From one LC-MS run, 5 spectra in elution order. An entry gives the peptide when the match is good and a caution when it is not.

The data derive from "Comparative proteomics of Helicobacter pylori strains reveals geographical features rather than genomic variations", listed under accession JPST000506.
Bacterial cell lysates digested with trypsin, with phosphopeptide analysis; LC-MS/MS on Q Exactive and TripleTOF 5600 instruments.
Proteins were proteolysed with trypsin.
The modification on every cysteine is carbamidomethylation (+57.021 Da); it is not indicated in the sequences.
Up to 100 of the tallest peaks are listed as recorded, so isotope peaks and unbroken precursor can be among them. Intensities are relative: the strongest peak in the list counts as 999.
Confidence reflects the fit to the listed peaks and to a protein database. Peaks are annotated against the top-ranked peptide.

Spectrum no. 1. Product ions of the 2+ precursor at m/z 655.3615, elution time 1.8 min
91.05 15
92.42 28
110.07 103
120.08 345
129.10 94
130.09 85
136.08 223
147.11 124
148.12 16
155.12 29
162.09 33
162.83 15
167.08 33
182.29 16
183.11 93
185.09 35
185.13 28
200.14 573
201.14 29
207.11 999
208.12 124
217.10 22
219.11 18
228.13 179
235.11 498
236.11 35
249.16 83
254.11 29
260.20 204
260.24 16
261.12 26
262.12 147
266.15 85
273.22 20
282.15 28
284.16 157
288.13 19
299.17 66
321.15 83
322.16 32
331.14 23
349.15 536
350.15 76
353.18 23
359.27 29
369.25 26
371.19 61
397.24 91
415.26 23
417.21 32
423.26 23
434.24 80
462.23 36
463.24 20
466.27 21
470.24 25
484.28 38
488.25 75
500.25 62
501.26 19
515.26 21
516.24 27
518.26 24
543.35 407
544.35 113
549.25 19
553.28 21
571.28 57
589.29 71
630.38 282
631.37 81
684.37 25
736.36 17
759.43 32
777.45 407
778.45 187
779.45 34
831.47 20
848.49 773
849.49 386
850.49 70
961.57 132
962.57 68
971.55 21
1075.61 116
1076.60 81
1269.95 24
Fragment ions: 147.11: y1 +K, 260.20: y2 +I, 359.27: y3 +V, 543.35: y5 +PS, 630.38: y6 +S, 777.45: y7 +F, 848.49: y8 +A, 961.57: y9 +I, 1075.61: y10 +N, 235.11: b2 +SF, 349.15: b3 +N, 462.23: b4 +I, 129.10: y1-H2O, 130.09: y1-NH3, 759.43: y7-H2O, 217.10: b2-H2O, 331.14: b3-H2O, 515.26: b5-H2O, 516.24: b5-NH3, 207.11: a2, 321.15: a3, 434.24: a4, 167.08: internal-SP-H2O, 185.09: internal-SP, 185.13: internal-IA, 200.14: internal-NI-CO, 219.11: internal-AF, 228.13: internal-NI, 262.12: internal-FN, 266.15: internal-PSV-H2O, 284.16: internal-PSV, 299.17: internal-NIA, 371.19: internal-SPSV, 397.24: internal-PSVI, 120.08: imm F, 148.12: y1+i, 201.14: internal-NI-CO+i, 208.12: a2+i, 236.11: b2+i, 322.16: a3+i, 350.15: b3+i, 463.24: b4+i, 544.35: y5+i, 778.45: y7+i, 849.49: y8+i, 850.49: y8+2i
Peptide call: SFNIAFSPSVIK - almost certain
Mods: none
Precursor error: +0.5 ppm
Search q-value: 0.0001

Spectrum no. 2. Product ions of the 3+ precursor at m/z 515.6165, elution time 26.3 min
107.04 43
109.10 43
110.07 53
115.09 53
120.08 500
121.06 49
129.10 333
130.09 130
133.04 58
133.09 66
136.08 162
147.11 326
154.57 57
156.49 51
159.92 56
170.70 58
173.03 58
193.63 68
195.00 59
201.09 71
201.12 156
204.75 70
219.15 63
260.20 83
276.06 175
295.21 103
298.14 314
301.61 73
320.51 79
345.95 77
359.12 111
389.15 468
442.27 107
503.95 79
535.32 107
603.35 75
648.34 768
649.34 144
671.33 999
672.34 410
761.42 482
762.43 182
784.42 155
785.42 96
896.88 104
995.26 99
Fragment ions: 147.11: y1 +K, 260.20: y2 +L, 648.34: y5 +DCL, 761.42: y6 +I, 442.27: b4, 671.33: b6 +ND, 784.42: b7 +L, 129.10: y1-H2O, 130.09: y1-NH3, 295.21: b3-H2O, 276.06: internal-DC, 359.12: internal-END, 389.15: internal-IDC, 133.04: imm C(cam), 649.34: y5+i, 672.34: b6+i, 762.43: y6+i, 785.42: b7+i
Peptide call: KAIENDLIDCLLK - almost certain
Mods: only the fixed ones
Precursor error: -0.2 ppm
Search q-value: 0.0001

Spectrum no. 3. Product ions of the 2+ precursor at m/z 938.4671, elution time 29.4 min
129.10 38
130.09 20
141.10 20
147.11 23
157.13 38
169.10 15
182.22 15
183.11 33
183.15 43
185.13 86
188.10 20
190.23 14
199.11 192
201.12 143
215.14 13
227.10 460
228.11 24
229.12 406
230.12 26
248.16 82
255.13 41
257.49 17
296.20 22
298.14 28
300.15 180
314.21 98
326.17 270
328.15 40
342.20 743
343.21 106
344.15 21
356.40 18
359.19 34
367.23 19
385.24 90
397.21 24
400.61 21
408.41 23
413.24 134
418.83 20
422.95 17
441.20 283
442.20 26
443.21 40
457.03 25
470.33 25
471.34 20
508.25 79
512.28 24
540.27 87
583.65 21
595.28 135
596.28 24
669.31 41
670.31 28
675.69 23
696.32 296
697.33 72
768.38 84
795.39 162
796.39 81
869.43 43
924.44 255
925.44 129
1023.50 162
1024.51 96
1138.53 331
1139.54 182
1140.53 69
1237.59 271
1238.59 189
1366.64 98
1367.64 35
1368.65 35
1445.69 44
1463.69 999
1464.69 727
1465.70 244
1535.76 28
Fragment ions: 147.11: y1 +K, 248.16: y2 +T, 508.25: y4 +ME, 595.28: y5 +S, 696.32: y6 +T, 795.39: y7 +V, 924.44: y8 +E, 1023.50: y9 +V, 1138.53: y10 +D, 1237.59: y11 +V, 1366.64: y12 +E, 1463.69: y13 +P, 229.12: b2 +LD, 342.20: b3 +L, 413.24: b4 +A, 129.10: y1-H2O, 130.09: y1-NH3, 359.19: y3-H2O, 1445.69: y13-H2O, 201.12: a2, 314.21: a3, 385.24: a4, 141.10: internal-AP-CO, 157.13: internal-LA-CO, 169.10: internal-AP, 185.13: internal-LA, 199.11: internal-PE-CO, 227.10: internal-PE, 298.14: internal-APE, 300.15: internal-DLA, 326.17: internal-PEV, 344.15: internal-EVD, 397.21: internal-DLAP, 441.20: internal-PEVD, 443.21: internal-EVDV, 540.27: internal-PEVDV, 669.31: internal-PEVDVE, 228.11: internal-PE+i, 230.12: b2+i, 343.21: b3+i, 442.20: internal-PEVD+i, 596.28: y5+i, 697.33: y6+i, 796.39: y7+i, 925.44: y8+i, 1024.51: y9+i, 1238.59: y11+i, 1367.64: y12+i, 1368.65: y12+2i, 1464.69: y13+i, 1465.70: y13+2i
Peptide call: LDLAPEVDVEVTSMETK - almost certain
Mods: none
Precursor error: +0.7 ppm
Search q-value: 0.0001

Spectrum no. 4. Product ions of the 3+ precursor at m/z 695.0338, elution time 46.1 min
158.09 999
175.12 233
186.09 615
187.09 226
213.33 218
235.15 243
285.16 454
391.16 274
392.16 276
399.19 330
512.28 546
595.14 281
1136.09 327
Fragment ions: 399.19: y3 +HDK, 512.28: y4 +L, 186.09: b2 +NA, 285.16: b3 +V, 158.09: a2, 391.16: internal-FDQ
Peptide call: NAVFDQLNENTLLVLHDK - about even

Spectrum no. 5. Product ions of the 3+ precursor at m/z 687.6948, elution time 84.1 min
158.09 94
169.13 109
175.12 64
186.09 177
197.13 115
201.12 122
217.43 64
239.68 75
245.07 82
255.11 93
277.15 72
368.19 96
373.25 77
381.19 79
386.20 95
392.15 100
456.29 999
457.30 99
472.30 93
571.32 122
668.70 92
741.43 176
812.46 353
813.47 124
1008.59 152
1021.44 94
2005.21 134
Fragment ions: 175.12: y1 +R, 456.29: y4 +PIA, 571.32: y5 +D, 741.43: y7 +GI, 812.46: y8 +A, 1008.59: y10 +PV, 186.09: b2 +NA, 386.20: b4 +SL, 255.11: b3-H2O, 368.19: b4-H2O, 158.09: a2, 169.13: internal-PV-CO, 197.13: internal-PV, 201.12: internal-SL, 813.47: y8+i
Peptide call: NASLYLFDEPVAGIDPIAR - highly likely
Mods: none
Precursor error: +2.3 ppm
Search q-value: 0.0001